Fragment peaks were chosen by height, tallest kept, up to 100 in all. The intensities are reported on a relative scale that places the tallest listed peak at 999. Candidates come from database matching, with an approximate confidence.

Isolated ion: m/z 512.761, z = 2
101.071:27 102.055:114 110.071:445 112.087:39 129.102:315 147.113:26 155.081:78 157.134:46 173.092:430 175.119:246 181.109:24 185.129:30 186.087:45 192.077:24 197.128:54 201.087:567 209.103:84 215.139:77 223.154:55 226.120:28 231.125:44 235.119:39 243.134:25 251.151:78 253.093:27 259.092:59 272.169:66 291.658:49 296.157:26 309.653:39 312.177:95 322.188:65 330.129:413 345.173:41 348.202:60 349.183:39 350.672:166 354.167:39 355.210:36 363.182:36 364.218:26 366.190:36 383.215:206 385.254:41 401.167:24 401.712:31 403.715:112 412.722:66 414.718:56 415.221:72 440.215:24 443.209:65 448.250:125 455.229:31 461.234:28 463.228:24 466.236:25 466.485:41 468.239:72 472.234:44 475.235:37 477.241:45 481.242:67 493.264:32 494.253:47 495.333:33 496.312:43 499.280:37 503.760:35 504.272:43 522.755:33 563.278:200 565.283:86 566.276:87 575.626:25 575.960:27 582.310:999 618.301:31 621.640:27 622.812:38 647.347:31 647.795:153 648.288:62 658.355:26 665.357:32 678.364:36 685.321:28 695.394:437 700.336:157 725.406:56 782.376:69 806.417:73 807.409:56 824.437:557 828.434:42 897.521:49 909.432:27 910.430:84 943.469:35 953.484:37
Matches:
- AEEIAQAHR 99%
PTMs: none | Calculated monoisotopic mass: 1023.5098 Da | Bond coverage: 7 of 8 | Source protein: Uridylate kinase (pyrH, B2UKM0) | Species: Akkermansia muciniphila | Cleavage: one end was not made by the enzyme
Peak annotations:
m/z 101.071: immonium Q
m/z 102.055: immonium E
m/z 110.071: immonium H
m/z 112.087: immonium R-NH3
m/z 157.134: int IA-CO
m/z 173.092: a2
m/z 175.119: y1
m/z 181.109: int AH-CO
m/z 185.129: int IA
m/z 201.087: b2
m/z 209.103: int AH
m/z 215.139: int EI-CO
m/z 243.134: int EI
m/z 259.092: int EE
m/z 291.658: y5 2+
m/z 312.177: y2
m/z 330.129: b3
m/z 348.202: y6 2+
m/z 366.190: y3-NH3
m/z 383.215: y3
m/z 403.715: y7-H2O 2+
m/z 412.722: y7 2+
m/z 415.221: a4
m/z 443.209: b4
m/z 468.239: y8-H2O 2+
m/z 477.241: y8 2+
m/z 493.264: y4-H2O
m/z 503.760: parent-H2O 2+
m/z 565.283: y5-NH3
m/z 582.310: y5
m/z 678.364: y6-NH3
m/z 695.394: y6
m/z 807.409: y7-NH3
m/z 824.437: y7
m/z 953.484: y8

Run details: Source organism: Akkermansia muciniphila ATCC BAA-835. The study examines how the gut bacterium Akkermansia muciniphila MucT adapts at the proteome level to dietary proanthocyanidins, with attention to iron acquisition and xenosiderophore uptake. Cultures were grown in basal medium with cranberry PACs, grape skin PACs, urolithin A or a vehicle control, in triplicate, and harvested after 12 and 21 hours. The sample: strain: MucT (ATCC BAA-835); material: cells; medium: basal medium; treatment: vehicle control; time: 21 h. The enzyme used for digestion was trypsin. Run on Orbitrap Exploris 480, fragmented with HCD.